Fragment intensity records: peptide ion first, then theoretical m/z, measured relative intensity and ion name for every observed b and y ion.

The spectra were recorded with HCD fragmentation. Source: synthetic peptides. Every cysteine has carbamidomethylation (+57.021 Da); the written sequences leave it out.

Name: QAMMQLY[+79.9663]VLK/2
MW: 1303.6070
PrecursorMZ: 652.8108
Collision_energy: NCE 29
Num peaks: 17
147.113 64 y1
200.103 35 b2
260.197 33 y2
331.143 33 b3
359.265 19 y3
422.222 5 y6++
462.184 5 b4
487.743 27 y7++
553.263 13 y8++
602.295 62 y4
715.379 97 y5
843.438 37 y6
946.356 13 b7
974.478 100 y7
1045.425 5 b8
1105.519 90 y8
1176.556 13 y9

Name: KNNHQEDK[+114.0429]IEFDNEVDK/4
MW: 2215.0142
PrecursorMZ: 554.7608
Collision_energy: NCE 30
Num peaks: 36
147.113 26 y1
247.627 10 b4++
262.140 49 y2
302.650 2 y5++
311.656 9 b5++
357.188 4 b3
361.208 46 y3
376.178 11 b6++
407.871 3 b9+++
433.691 27 b7++
450.885 8 b10+++
489.232 6 y11+++
490.251 26 y4
494.247 32 b4
499.908 5 b11+++
532.246 11 y12+++
538.250 15 b12+++
554.760 67 y9++
576.264 6 b13+++
604.294 68 y5
611.302 23 b9++
620.618 3 y14+++
622.306 9 b5
675.830 29 y10++
696.647 5 y16+++
719.321 79 y6
733.344 8 y11++
749.358 8 b11++
751.348 5 b6
797.865 7 y12++
806.871 11 b12++
863.893 7 b13++
866.389 100 y7
928.414 6 b14++
995.432 40 y8
1108.516 7 y9

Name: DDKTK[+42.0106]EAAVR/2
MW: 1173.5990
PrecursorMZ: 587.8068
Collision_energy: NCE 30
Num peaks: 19
175.119 21 y1
231.061 3 b2
274.187 6 y2
345.224 12 y3
359.156 9 b3
408.732 4 y7++
416.262 26 y4
460.204 12 b4
472.780 79 y8++
530.293 81 y9++
545.304 36 y5
630.309 8 b5
715.410 58 y6
759.352 6 b6
816.457 100 y7
830.389 3 b7
901.426 5 b8
944.552 5 y8
1000.495 3 b9

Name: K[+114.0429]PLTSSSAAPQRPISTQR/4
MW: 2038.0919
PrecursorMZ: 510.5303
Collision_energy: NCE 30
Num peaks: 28
175.119 5 y1
303.178 2 y2
340.198 4 b2
351.201 1 y6++
361.540 16 y9+++
385.219 2 y10+++
404.225 1 y3
408.217 1 b7++
429.251 2 y7++
443.735 1 b8++
453.282 6 b3
491.257 3 y4
493.281 6 y8++
541.807 100 y9++
554.330 5 b4
577.325 26 y10++
604.341 1 y5
612.844 19 y11++
641.362 5 b5
656.360 13 y12++
699.876 4 y13++
701.394 23 y6
718.386 16 b13++
728.394 5 b6
743.392 1 y14++
815.426 5 b7
886.463 4 b8
957.500 2 b9

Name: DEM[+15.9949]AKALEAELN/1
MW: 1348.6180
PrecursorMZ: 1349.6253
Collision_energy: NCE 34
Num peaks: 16
133.061 1 y1
245.077 16 b2
246.145 2 y2
392.112 100 b3
463.149 60 b4
575.267 3 y5
591.244 17 b5
662.281 80 b6
759.388 2 y7
775.365 40 b7
887.483 10 y8
904.408 26 b8
958.520 5 y9
975.445 11 b9
1104.488 14 b10
1217.572 12 b11